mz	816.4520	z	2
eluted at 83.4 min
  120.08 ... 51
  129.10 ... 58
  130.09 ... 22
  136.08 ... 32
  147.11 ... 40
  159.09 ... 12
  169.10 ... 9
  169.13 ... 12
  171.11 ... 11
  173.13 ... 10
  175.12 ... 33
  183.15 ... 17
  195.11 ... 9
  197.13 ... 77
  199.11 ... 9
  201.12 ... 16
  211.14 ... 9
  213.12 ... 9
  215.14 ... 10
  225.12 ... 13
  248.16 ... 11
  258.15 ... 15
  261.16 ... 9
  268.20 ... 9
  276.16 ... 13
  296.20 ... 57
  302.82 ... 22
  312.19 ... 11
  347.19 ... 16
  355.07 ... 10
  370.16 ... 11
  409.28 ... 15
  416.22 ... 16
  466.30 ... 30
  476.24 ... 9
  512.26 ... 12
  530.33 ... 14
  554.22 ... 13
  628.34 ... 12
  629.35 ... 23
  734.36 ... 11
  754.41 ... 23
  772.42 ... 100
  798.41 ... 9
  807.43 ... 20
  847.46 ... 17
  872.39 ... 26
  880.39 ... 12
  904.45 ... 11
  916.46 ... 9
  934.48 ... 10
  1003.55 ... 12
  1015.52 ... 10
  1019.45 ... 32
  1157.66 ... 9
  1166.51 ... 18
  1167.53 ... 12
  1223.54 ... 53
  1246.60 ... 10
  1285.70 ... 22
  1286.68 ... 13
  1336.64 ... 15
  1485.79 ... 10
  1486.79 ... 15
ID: RIPFDLLSTLEAEK 0.90
Modifications: none; Mass error: -2.2 ppm; Bond coverage: 5 of 13; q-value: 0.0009; Protein match: Rho GTPase-activating protein 5 (Arhgap5, P97393); Organism: Mus musculus; Neutral mass: 1630.889 Da
Peaks accounted for:
  120.08 ... 51 <imm. F>
  129.10 ... 58 <y1-H2O>
  130.09 ... 22 <y1-NH3>
  136.08 ... 32 <unknown>
  147.11 ... 40 <y1>
  159.09 ... 12 <unknown>
  169.10 ... 9 <unknown>
  169.13 ... 12 <unknown>
  171.11 ... 11 <unknown>
  173.13 ... 10 <unknown>
  175.12 ... 33 <unknown>
  183.15 ... 17 <unknown>
  195.11 ... 9 <unknown>
  197.13 ... 77 <unknown>
  199.11 ... 9 <unknown>
  201.12 ... 16 <unknown>
  211.14 ... 9 <unknown>
  213.12 ... 9 <unknown>
  215.14 ... 10 <unknown>
  225.12 ... 13 <unknown>
  248.16 ... 11 <unknown>
  258.15 ... 15 <y2-H2O>
  261.16 ... 9 <unknown>
  268.20 ... 9 <unknown>
  276.16 ... 13 <y2>
  296.20 ... 57 <unknown>
  302.82 ... 22 <unknown>
  312.19 ... 11 <unknown>
  347.19 ... 16 <y3>
  355.07 ... 10 <unknown>
  370.16 ... 11 <unknown>
  409.28 ... 15 <unknown>
  416.22 ... 16 <unknown>
  466.30 ... 30 <unknown>
  476.24 ... 9 <y4>
  512.26 ... 12 <unknown>
  530.33 ... 14 <unknown>
  554.22 ... 13 <unknown>
  628.34 ... 12 <unknown>
  629.35 ... 23 <b5>
  734.36 ... 11 <unknown>
  754.41 ... 23 <unknown>
  772.42 ... 100 <unknown>
  798.41 ... 9 <unknown>
  807.43 ... 20 <precursor-H2O(2+)>
  847.46 ... 17 <unknown>
  872.39 ... 26 <unknown>
  880.39 ... 12 <unknown>
  904.45 ... 11 <unknown>
  916.46 ... 9 <unknown>
  934.48 ... 10 <unknown>
  1003.55 ... 12 <unknown>
  1015.52 ... 10 <unknown>
  1019.45 ... 32 <unknown>
  1157.66 ... 9 <unknown>
  1166.51 ... 18 <unknown>
  1167.53 ... 12 <unknown>
  1223.54 ... 53 <unknown>
  1246.60 ... 10 <unknown>
  1285.70 ... 22 <b11>
  1286.68 ... 13 <unknown>
  1336.64 ... 15 <unknown>
  1485.79 ... 10 <b13>
  1486.79 ... 15 <b13 13C>

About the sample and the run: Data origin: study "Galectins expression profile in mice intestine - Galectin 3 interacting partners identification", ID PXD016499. Source species: Mus musculus. Sample details: strain: C57BL/6; material: jejunum enterocytes. Proteins were subjected to digestion with trypsin. Ion dissociation was performed by HCD.